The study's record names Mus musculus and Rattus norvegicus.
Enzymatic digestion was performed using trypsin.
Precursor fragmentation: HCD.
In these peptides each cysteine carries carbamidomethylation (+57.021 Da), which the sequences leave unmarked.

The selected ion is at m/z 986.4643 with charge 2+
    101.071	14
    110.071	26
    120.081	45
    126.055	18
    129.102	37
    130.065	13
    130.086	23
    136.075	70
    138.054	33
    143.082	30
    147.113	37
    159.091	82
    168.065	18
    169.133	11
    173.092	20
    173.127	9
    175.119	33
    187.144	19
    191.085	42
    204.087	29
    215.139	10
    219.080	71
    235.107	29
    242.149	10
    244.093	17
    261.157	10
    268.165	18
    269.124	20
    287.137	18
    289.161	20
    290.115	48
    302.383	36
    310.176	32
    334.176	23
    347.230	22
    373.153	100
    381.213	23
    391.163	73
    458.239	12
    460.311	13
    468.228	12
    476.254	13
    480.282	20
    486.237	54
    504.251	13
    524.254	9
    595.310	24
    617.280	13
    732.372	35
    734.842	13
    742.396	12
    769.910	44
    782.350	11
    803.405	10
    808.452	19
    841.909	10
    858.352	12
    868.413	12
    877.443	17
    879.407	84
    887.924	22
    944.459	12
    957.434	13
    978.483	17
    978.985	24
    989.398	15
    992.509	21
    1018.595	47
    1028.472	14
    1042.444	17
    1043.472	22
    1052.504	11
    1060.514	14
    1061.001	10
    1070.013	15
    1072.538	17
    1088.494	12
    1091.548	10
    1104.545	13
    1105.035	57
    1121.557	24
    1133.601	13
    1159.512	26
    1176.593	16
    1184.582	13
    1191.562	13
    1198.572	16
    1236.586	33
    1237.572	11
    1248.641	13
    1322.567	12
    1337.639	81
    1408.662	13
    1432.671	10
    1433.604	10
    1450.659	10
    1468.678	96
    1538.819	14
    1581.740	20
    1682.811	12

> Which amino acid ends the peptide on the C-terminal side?
Lysine [K].

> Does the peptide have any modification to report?
None to report.

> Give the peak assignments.
147.113  y1 +K
310.176  y2 +Y
381.213  y3 +A
480.282  y4 +V
595.310  y5 +D
732.372  y6 +H
992.509  y8 +IF
1121.557  y9 +E
1236.586  y10 +D
1337.639  y11 +T
1468.678  y12 +M
734.842  y12 2+
1581.740  y13 +I
1682.811  y14 +T
841.909  y14 2+
219.080  b2 +SM
290.115  b3 +A
391.163  b4 +T
504.251  b5 +I
129.102  y1-H2O
130.086  y1-NH3
1104.545  y9-NH3
1450.659  y12-H2O
868.413  y15-H2O 2+
373.153  b4-H2O
486.237  b5-H2O
617.280  b6-H2O
191.085  a2
476.254  a5
173.092  int. AT
187.144  int. TI-CO
215.139  int. TI
235.107  int. AY
261.157  int. IF
334.176  int. VAY
110.071  imm. H
120.081  imm. F
136.075  imm. Y
1237.572  y10 M+1

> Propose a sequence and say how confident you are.
SMATIMTDEIFHDVAYK (99%)

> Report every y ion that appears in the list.
y1, y2, y3, y4, y5, y6, y8, y9, y10, y11, y12, y13 and y14.

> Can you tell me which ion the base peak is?
It is b4-H2O at m/z 373.153: the first 4 residues (SMAT), charge 1+ after loss of water.

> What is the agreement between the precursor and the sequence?
The calculated m/z equals 986.4632; accordingly, the error equals +1.1 ppm.